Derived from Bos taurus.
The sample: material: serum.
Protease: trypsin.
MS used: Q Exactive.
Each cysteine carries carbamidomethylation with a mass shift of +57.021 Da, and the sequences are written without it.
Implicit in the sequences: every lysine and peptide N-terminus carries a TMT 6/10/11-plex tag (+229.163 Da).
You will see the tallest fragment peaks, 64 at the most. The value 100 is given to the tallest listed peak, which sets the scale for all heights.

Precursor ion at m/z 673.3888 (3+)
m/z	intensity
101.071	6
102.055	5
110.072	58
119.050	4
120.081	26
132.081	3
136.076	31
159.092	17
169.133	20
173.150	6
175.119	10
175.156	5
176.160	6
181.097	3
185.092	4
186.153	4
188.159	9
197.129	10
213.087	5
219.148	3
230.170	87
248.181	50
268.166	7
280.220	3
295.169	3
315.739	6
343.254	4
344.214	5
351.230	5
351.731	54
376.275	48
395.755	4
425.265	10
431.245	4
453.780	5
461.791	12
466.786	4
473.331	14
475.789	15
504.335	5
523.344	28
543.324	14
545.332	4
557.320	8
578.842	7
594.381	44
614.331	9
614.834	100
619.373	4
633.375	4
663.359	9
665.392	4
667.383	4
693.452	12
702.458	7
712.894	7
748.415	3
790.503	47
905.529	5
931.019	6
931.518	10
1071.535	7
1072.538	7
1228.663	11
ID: KDFTYDPVAFK (99%)
Mods: only the fixed ones | Calculated monoisotopic mass: 2017.1493 Da | Error: -2.3 ppm | Intensity explained: 65% | Protein's organism: Bos taurus | Observed mass: 2017.145 Da | Order taken from the database: K1-D2
What each peak is: 120.081 [imm(F)]; 136.076 [imm(Y)]; 169.133 [internal-PV-CO]; 185.092 [internal-DP-CO]; 197.129 [internal-PV]; 213.087 [internal-DP]; 230.170 [tag ion]; 268.166 [internal-PVA]; 351.731 [b2++]; 376.275 [y1]; 395.755 [y5++]; 425.265 [b3++]; 466.786 [b4-H2O++]; 475.789 [b4++]; 523.344 [y2]; 557.320 [b5++]; 594.381 [y3]; 614.834 [b6++]; 663.359 [b7++]; 667.383 [p-H2O+++]; 693.452 [y4]; 702.458 [b2]; 712.894 [b8++]; 748.415 [b9++]; 790.503 [y5]; 905.529 [y6]; 1228.663 [b6]